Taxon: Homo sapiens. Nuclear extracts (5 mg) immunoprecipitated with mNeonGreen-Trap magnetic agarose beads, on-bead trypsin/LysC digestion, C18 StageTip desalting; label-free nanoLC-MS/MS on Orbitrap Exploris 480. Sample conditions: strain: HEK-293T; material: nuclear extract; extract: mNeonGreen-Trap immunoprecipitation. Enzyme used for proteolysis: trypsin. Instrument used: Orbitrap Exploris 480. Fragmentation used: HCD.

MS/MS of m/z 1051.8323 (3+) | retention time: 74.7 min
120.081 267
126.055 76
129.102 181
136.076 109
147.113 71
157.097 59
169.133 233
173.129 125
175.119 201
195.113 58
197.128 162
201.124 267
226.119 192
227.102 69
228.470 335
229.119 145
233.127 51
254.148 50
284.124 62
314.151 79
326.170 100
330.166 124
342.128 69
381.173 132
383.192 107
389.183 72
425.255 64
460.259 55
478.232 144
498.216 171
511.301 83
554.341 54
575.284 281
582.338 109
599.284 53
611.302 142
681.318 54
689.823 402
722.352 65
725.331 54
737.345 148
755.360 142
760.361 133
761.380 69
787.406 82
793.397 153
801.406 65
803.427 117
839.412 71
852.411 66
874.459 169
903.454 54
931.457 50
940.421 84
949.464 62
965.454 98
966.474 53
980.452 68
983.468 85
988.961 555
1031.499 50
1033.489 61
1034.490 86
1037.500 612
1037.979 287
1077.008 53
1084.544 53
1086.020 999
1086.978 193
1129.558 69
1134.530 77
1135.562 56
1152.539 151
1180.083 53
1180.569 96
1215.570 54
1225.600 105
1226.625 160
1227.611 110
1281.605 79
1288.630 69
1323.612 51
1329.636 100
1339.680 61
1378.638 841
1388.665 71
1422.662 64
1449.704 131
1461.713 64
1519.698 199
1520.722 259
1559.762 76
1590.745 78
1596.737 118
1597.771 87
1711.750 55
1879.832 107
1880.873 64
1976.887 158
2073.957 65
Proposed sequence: VEPVGEDLGSPPPPADFAPEDYSSFQHIR - 99%
Elemental formula: C142H205N35O47
Calculated mass: 3152.4727 Da
Matched intensity: 61%
Bond coverage: 19 of 28
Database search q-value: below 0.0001
Protein: Nuclear factor of activated T-cells, cytoplasmic 1 (NFATC1, O95644)
Organism: Homo sapiens
Marked peaks: 1086.020 is y19++, 1378.638 is y11, 1037.500 is y8, 988.961 is y17++, 689.823 is y11++, 575.284 is internal PPPPAD, 120.081 is imm. F, 201.124 is a2, 169.133 is internal PV-CO, 175.119 is y1, 129.102 is internal VG-CO, 498.216 is internal PVGED, 874.459 is y7, 197.128 is internal PV, 1976.887 is y17, 1152.539 is y9, 229.119 is b2, 478.232 is internal PPPAD, 611.302 is b6, 381.173 is internal PPAD, 1449.704 is y12, 1596.737 is y13, 136.076 is imm. Y, 383.192 is internal EPVG, 1879.832 is y16, 326.170 is b3, 965.454 is b10-H2O, 983.468 is b10, 940.421 is y16++, 787.406 is y6, 1281.605 is y10, 1134.530 is y9-H2O, 839.412 is b8, 342.128 is internal PED, 227.102 is internal EP, 980.452 is y17-NH3++, 2073.957 is y18, 425.255 is y3, 284.124 is internal PAD, 157.097 is internal VG, 195.113 is internal PP, 1711.750 is y14, 681.318 is y11-NH3++, 725.331 is y12++, 1077.008 is y19-H2O++, 599.284 is internal PPADFA, 254.148 is internal PVG
Further peaks fit a co-eluting peptide: SLELSVVEPQPVFEASGAPDIYSSNKDLPPETPGAEDKGK [z=4] - 147.113 is y1, 330.166 is b3, 801.406 is y8, 1031.499 is y10, 1225.600 is y12